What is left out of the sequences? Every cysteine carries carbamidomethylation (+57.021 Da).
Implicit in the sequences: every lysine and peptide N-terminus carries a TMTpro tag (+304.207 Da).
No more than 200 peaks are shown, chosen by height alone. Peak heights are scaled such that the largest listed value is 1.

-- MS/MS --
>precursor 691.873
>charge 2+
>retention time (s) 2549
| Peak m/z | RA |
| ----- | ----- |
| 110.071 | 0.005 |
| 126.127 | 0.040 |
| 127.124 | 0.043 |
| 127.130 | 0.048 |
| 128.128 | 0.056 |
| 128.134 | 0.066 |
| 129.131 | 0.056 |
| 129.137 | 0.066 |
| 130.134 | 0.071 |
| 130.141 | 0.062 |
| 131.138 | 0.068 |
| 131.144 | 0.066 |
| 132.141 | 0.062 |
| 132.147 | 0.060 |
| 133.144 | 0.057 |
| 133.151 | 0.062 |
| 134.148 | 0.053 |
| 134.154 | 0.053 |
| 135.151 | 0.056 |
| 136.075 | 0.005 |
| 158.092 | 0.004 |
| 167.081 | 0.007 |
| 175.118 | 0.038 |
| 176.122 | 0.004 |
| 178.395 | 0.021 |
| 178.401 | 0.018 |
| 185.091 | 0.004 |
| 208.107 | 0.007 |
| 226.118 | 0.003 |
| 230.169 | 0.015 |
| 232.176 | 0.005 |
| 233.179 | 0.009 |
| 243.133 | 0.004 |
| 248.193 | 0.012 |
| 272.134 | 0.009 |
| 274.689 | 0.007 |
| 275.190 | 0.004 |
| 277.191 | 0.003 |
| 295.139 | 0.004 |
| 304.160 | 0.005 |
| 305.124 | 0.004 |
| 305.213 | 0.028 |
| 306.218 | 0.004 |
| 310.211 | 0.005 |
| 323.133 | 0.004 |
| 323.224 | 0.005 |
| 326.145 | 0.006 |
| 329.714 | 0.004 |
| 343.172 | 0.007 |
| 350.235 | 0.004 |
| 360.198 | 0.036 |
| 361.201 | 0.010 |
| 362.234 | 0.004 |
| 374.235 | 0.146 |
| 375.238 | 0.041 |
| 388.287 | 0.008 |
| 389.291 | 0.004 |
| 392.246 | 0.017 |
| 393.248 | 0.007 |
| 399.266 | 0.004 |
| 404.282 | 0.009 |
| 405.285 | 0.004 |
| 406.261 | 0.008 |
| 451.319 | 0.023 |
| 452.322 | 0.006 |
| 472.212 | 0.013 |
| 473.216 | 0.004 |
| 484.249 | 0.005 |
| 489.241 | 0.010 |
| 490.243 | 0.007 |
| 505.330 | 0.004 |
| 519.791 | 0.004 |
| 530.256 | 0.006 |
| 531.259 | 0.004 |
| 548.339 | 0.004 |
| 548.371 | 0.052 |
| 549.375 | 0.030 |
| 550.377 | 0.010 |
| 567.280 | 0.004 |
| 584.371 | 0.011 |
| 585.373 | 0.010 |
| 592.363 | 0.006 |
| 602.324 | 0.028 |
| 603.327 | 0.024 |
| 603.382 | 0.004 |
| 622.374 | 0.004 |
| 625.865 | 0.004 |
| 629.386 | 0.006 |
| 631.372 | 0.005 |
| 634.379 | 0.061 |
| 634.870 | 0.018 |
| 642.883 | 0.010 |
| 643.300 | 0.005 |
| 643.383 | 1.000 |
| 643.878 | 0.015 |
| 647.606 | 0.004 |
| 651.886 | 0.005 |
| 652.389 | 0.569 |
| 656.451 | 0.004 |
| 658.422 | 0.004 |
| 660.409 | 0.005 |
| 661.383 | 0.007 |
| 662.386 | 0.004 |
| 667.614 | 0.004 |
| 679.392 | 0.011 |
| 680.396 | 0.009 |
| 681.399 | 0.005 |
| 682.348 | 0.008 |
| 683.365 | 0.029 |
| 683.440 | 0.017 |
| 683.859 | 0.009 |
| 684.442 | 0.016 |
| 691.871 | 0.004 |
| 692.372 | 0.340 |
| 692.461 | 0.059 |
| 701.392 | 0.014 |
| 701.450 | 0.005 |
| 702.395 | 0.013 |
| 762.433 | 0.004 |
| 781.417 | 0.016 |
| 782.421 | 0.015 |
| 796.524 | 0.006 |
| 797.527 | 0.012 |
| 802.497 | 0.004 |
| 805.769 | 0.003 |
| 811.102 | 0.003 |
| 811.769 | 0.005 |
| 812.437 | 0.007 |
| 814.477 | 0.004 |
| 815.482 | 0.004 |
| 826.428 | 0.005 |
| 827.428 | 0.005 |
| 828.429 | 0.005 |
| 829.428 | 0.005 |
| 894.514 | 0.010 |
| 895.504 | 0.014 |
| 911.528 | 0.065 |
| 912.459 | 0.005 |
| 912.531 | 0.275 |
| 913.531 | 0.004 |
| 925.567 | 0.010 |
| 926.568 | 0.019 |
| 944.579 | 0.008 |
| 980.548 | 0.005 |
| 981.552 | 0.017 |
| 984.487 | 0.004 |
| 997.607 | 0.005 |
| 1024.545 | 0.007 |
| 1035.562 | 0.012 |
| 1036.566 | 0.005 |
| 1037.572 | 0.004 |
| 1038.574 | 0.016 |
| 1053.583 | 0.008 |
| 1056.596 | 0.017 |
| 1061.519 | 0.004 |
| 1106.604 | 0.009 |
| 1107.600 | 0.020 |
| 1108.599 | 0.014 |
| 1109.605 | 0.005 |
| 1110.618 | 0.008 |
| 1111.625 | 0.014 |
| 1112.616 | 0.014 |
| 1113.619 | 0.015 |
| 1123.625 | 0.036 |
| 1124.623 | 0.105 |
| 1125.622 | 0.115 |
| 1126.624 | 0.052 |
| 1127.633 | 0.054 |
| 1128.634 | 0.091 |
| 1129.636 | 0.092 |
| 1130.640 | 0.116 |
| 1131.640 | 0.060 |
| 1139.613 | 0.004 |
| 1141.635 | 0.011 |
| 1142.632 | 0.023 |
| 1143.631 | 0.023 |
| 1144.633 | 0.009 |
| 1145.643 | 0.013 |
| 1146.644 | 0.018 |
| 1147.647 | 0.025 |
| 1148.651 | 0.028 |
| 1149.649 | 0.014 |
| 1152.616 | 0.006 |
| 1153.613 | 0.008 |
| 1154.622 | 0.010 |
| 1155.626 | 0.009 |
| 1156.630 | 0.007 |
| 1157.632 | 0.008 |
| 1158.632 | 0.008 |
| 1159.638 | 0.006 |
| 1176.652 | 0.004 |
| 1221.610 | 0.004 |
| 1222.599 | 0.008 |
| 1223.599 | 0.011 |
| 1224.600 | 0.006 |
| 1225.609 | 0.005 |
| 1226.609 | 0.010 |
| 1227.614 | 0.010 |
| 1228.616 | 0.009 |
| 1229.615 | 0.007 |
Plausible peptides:
1) S[Phospho]PLVLEANR - 90%
Modifications: phosphorylation on S1; Monoisotopic mass: 1381.7291 Da; Matched intensity: 24%; Cleavages seen: 7 of 8; Protein match: Ubiquitin carboxyl-terminal hydrolase BAP1 (BAP1, Q92560); Protein positions: 292-300; Taxon: Homo sapiens; Neutral mass: 1381.731 Da; Order not shown by the fragments: A7-N8
Marked peaks:
ion	m/z
reporter ion	126.127
reporter ion	127.124
reporter ion	127.130
reporter ion	128.128
reporter ion	128.134
reporter ion	129.131
reporter ion	129.137
reporter ion	130.134
reporter ion	130.141
reporter ion	131.138
reporter ion	131.144
reporter ion	132.141
reporter ion	132.147
reporter ion	133.144
reporter ion	133.151
reporter ion	134.148
reporter ion	134.154
reporter ion	135.151
y1-17	158.092
y1	175.118
y1 isotope	176.122
y2-17	272.134
whole tag	305.213
whole tag isotope	306.218
y3-17	343.172
y3	360.198
y3 isotope	361.201
b1	472.212
b1 isotope	473.216
y4	489.241
y4 isotope	490.243
b3-98	584.371
y5	602.324
p-98(2+)	642.883
b3	682.348
b4-98	683.440
p(2+)	691.871
y6	701.392
b4	781.417
b4 isotope	782.421
b5-98	796.524
y7	814.477
y8	911.528
b6-98	925.567

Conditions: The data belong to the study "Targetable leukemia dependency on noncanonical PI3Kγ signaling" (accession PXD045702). Species: Homo sapiens. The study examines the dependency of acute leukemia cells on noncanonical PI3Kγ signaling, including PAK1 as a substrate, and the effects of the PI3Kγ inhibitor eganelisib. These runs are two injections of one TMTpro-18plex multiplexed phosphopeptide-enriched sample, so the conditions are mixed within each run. Conditions of this sample: extract: phosphopeptide enrichment (Fe-NTA). Proteins were digested with trypsin. Instrument and fragmentation method: Orbitrap Fusion Lumos, HCD.